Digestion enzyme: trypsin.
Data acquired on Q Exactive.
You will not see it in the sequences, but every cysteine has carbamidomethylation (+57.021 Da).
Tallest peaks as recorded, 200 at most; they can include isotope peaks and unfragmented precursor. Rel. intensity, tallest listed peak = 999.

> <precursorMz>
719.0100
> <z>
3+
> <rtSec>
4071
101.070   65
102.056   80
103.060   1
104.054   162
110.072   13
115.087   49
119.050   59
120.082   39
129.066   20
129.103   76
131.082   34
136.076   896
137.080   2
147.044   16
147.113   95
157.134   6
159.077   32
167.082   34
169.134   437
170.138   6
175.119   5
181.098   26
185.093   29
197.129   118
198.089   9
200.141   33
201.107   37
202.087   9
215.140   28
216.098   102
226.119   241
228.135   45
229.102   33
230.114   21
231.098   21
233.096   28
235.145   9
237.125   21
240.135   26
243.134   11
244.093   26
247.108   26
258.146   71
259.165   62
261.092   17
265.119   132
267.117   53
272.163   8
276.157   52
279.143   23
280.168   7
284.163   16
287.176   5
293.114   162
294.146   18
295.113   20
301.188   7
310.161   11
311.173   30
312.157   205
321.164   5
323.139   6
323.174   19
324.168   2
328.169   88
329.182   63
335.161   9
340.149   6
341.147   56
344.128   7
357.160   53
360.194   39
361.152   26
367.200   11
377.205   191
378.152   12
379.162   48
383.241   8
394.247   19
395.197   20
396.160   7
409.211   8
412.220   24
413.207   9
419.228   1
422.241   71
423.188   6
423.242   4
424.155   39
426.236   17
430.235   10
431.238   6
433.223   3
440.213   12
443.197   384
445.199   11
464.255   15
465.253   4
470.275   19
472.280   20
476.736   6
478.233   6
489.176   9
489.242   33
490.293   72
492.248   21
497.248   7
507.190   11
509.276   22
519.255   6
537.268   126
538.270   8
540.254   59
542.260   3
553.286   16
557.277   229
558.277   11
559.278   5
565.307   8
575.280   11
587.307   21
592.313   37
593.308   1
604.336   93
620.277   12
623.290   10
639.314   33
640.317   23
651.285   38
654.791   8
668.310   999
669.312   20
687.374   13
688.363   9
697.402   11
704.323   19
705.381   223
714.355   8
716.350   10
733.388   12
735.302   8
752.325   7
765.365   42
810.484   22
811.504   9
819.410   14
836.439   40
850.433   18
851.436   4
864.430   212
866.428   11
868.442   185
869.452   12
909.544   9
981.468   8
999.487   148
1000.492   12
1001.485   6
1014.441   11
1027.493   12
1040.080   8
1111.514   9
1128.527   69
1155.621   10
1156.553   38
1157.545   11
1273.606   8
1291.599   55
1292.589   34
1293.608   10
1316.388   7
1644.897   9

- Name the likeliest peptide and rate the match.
  MPVDPQPVYEMYTNLTEK (confidence 99%)

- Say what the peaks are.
  E immonium 102.056, E immonium M+1 103.060, M immonium 104.054, y1-H2O 129.103, Y immonium 136.076, Y immonium M+1 137.080, y1 147.113, int(PV-CO) 169.134, int(PV-CO) M+1 170.138, int(PV) 197.129, int(TN-H2O) 198.089, int(NL-CO) 200.141, a2 201.107, int(LT) 215.140, int(TN) 216.098, int(PQ) 226.119, int(NL) 228.135, b2 229.102, int(TE) 231.098, int(EM-CO) 233.096, int(YT-CO) 237.125, int(YT-H2O) 247.108, y2-H2O 258.146, int(EM) 261.092, int(YT) 265.119, int(MY-CO) 267.117, y2 276.157, int(YE) 293.114, int(MY) 295.113, b3-H2O 310.161, int(TNL-H2O) 311.173, int(PVD) 312.157, int(PQP) 323.174, b3 328.169, int(TNL) 329.182, int(DPQ) 341.147, int(PVY) 360.194, int(YTN-H2O) 361.152, y3 377.205, int(MYT-H2O) 378.152, int(YTN) 379.162, int(MYT) 396.160, int(PVDP) 409.211, int(PQPV) 422.241, int(PQPV) M+1 423.242, int(YEM) 424.155, int(TNLT) 430.235, int(TNLT) M+1 431.238, int(VDPQ) 440.213, b4 443.197, y4-H2O 472.280, y4 490.293, int(YTNL) 492.248, int(PVDPQ) 537.268, int(PVDPQ) M+1 538.270, b5 540.254, y5-NH3 587.307, y5 604.336, int(PVYEM) 620.277, a6 640.317, b6-NH3 651.285, b6 668.310, b6 M+1 669.312, y6-H2O 687.374, y6-NH3 688.363, y6 705.381, b7 765.365, a8 836.439, y7-H2O 850.433, y7-H2O M+1 851.436, b8 864.430, y7 868.442, y7 M+1 869.452, y8-H2O 981.468, y8 999.487, y8 M+1 1000.492, b9 1027.493, y9-NH3 1111.514, y9 1128.527, b10 1156.553, y10 1291.599
Another precursor seems to contribute: SALEDGANEIDMVINISHVK, charge 3, m/z 719.03; its peaks: b2 159.077, b3 272.163, y3 383.241, y4 470.275, y6 697.402, y7 810.484, y10 1155.621